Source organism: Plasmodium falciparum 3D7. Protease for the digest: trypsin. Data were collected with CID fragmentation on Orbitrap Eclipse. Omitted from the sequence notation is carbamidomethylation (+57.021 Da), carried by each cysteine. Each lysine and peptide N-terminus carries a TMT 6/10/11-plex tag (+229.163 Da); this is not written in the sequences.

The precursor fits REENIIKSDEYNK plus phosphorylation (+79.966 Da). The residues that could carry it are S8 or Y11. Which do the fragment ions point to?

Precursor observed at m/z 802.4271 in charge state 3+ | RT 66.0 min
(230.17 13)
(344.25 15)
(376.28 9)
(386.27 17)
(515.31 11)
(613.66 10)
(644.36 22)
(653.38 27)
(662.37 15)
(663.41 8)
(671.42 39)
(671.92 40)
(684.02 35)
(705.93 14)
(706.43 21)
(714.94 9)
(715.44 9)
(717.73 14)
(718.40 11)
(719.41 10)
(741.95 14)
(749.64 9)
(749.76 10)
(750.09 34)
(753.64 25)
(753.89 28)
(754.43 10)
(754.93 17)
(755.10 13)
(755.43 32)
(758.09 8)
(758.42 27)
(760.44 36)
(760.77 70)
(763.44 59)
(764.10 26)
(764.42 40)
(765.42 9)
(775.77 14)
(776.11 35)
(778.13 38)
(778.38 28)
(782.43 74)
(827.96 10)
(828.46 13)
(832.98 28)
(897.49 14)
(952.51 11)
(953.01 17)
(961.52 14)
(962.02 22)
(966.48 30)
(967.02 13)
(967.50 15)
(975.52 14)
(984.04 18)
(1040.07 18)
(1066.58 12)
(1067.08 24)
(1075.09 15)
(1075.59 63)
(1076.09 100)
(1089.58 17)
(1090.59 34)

Checked against y3 at 653.38 and y4 at 782.43: S8 fits, no fit for Y11. The modification is placed on S8, which gives REENIIKS(+79.97)DEYNK.

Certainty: high
Peak identities:
  230.17 whole tag
  376.28 y1
  386.27 b1
  515.31 b2
  644.36 b3
  653.38 y3
  662.37 y7-H3PO4²⁺
  671.42 b7²⁺
  671.92 b7²⁺+i
  705.93 b8-H3PO4²⁺
  706.43 b8-H3PO4²⁺+i
  763.44 b9-H3PO4²⁺
  782.43 y4
  827.96 b10-H3PO4²⁺
  828.46 b10-H3PO4²⁺+i
  961.52 y12-H3PO4²⁺
  962.02 y12-H3PO4²⁺+i
  966.48 y6-H3PO4